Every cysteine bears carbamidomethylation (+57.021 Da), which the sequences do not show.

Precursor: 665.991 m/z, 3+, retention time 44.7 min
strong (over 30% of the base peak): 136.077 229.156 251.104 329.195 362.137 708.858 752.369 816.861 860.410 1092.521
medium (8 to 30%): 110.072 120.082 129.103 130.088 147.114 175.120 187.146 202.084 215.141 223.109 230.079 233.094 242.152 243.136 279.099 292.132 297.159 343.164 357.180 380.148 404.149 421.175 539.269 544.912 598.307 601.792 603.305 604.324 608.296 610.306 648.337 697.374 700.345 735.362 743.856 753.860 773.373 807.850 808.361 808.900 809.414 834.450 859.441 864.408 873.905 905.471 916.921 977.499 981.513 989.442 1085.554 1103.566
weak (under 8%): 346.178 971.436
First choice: N(+0.98)YTISPNSHFHVATHNR, almost certain
Mods: deamidation on N1 | Elemental formula: C87H126N28O27 | Monoisotopic mass: 1994.9347 Da | Explained intensity: 38% | Backbone bonds with an ion: 11 of 16 | Organism: Homo sapiens
Peak identities: H immonium (110.07); F immonium (120.08); Y immonium (136.08); y1 (175.12); a2 (251.10); b2 (279.10); b3-H2O (362.14); b3 (380.15); y5 (598.31); y10++ (603.31); y6 (697.37); y12-NH3++ (700.35); y12++ (708.86); b13++ (735.36); y13-NH3++ (743.86); y13++ (752.37); y14++ (808.90); y7 (834.45); y15++ (859.44); y8 (981.51)

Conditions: The sample was prepared from Homo sapiens. The method of fragmentation was HCD.